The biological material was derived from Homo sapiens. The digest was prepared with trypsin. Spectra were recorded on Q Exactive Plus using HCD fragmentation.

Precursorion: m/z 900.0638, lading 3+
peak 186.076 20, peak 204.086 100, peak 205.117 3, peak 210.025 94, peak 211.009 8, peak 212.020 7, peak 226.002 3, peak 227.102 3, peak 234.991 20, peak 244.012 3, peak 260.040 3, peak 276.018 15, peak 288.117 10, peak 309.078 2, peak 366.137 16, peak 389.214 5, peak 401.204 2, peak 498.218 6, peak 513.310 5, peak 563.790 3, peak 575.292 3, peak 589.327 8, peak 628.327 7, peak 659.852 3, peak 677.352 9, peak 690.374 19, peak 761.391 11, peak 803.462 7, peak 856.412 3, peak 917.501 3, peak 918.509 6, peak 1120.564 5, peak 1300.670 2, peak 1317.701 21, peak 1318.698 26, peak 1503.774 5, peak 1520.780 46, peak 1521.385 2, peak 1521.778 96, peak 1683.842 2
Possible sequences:
1. TGEIN[+1378.4757]ITSIVDR isolated at M+2 (90%)
Calculated mass: 2695.1693 Da
Explained intensity: 66%
Cleavages seen: 6 of 11
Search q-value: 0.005
Order not fixed by the main ion series: T1-E3, S8-I9, V10-R12
Fragment assignments:
peak 186.076 20 HexNAc-H2O, peak 204.086 100 HexNAc, peak 205.117 3 unassigned, peak 210.025 94 unassigned, peak 211.009 8 unassigned, peak 212.020 7 unassigned, peak 226.002 3 unassigned, peak 227.102 3 unassigned, peak 234.991 20 unassigned, peak 244.012 3 unassigned, peak 260.040 3 unassigned, peak 276.018 15 unassigned, peak 288.117 10 b3, peak 309.078 2 unassigned, peak 366.137 16 HexHexNAc, peak 389.214 5 y3, peak 401.204 2 b4, peak 498.218 6 b5-NH3, peak 513.310 5 unassigned, peak 563.790 3 unassigned, peak 575.292 3 Y2+++, peak 589.327 8 y5, peak 628.327 7 b6, peak 659.852 3 unassigned, peak 677.352 9 unassigned, peak 690.374 19 y6, peak 761.391 11 unassigned, peak 803.462 7 y7, peak 856.412 3 unassigned, peak 917.501 3 y8, peak 918.509 6 y8 13C, peak 1120.564 5 unassigned, peak 1300.670 2 unassigned, peak 1317.701 21 Y0, peak 1318.698 26 Y0 13C, peak 1503.774 5 unassigned, peak 1520.780 46 Y1, peak 1521.385 2 unassigned, peak 1521.778 96 Y1 13C, peak 1683.842 2 unassigned